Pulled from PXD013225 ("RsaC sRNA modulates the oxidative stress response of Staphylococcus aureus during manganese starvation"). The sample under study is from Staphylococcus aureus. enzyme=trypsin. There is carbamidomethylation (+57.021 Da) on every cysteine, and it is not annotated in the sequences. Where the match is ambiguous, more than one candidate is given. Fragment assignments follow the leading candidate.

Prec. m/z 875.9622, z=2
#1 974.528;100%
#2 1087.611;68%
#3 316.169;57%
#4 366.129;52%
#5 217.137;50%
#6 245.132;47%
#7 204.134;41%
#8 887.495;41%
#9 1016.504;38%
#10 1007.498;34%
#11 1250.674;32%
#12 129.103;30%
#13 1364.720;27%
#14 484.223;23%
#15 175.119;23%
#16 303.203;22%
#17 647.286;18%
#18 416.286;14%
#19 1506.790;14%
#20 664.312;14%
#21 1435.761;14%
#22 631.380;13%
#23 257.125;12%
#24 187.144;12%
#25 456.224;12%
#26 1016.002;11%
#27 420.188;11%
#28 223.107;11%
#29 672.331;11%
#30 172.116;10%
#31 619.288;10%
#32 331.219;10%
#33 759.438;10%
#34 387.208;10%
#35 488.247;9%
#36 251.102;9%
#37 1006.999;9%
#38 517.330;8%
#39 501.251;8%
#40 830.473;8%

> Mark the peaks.
| m/z | ion |
|---|---|
| 204.134 | y2 |
| 303.203 | y3 |
| 416.286 | y4 |
| 517.330 | y5 |
| 631.380 | y6 |
| 759.438 | y7 |
| 830.473 | y8 |
| 887.495 | y9 |
| 974.528 | y10 |
| 1087.611 | y11 |
| 1250.674 | y12 |
| 1364.720 | y13 |
| 1435.761 | y14 |
| 1506.790 | y15 |
| 245.132 | b2 |
| 316.169 | b3 |
| 387.208 | b4 |
| 501.251 | b5 |
| 664.312 | b6 |
| 129.103 | y1-H2O |
| 484.223 | b5-NH3 |
| 647.286 | b6-NH3 |
| 217.137 | a2 |
| 257.125 | int(AAN) |
| 420.188 | int(AANY) |

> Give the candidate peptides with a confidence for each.
MLAANYLSGAQNTLVGK, probability 0.99

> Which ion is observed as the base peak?
The ion observed at m/z 974.528 is y10. It represents the last 10 residues (SGAQNTLVGK), charge 1+.

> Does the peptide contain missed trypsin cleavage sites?
Zero missed sites.